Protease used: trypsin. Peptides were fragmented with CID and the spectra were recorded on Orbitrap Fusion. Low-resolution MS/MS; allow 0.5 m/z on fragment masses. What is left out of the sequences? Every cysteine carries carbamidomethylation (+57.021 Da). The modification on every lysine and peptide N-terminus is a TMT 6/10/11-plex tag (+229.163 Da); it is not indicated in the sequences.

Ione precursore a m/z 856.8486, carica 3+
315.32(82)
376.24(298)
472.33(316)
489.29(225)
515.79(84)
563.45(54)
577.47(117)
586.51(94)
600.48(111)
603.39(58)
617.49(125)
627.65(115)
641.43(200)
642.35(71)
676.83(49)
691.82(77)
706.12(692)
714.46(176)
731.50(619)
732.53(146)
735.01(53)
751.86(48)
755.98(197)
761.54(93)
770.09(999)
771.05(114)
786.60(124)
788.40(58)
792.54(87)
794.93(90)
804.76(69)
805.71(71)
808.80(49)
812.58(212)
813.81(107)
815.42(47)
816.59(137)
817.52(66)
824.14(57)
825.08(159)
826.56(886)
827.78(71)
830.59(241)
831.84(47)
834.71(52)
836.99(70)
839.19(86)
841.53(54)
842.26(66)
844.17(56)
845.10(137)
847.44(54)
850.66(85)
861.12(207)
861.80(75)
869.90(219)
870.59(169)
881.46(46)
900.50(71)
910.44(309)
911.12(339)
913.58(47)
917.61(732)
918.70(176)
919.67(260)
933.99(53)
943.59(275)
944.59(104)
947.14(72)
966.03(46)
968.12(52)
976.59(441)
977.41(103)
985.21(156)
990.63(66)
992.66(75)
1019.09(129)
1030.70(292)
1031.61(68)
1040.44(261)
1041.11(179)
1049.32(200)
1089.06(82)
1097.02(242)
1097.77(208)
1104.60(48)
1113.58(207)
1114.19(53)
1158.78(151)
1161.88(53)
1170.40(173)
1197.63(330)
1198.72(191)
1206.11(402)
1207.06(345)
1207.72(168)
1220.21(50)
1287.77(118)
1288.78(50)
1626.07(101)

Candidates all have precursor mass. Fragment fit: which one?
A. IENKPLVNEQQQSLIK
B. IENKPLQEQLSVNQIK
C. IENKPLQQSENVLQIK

B

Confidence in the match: confident, 99%
Fragment ions: 315.32 is a1 | 376.24 is y1 | 472.33 is b2 | 489.29 is y2 | 577.47 is b6^2+ | 586.51 is b3 | 600.48 is y3-NH3 | 617.49 is y3 | 641.43 is b7^2+ | 706.12 is b8^2+ | 714.46 is y4-NH3 | 731.50 is y4 | 732.53 is y4 M+1 | 755.98 is y11-H2O^2+ | 770.09 is b9^2+ | 812.58 is y5-H2O | 826.56 is b10^2+ | 830.59 is y5 | 861.12 is b11-H2O^2+ | 869.90 is b11^2+ | 900.50 is y6-NH3 | 917.61 is y6 | 918.70 is y6 M+1 | 919.67 is b12^2+ | 943.59 is b4 | 944.59 is b4 M+1 | 976.59 is b13^2+ | 1030.70 is y7 | 1049.32 is y14^2+ | 1097.02 is b15^2+ | 1113.58 is y15^2+ | 1158.78 is y8 | 1287.77 is y9 | 1288.78 is y9 M+1 | 1626.07 is y12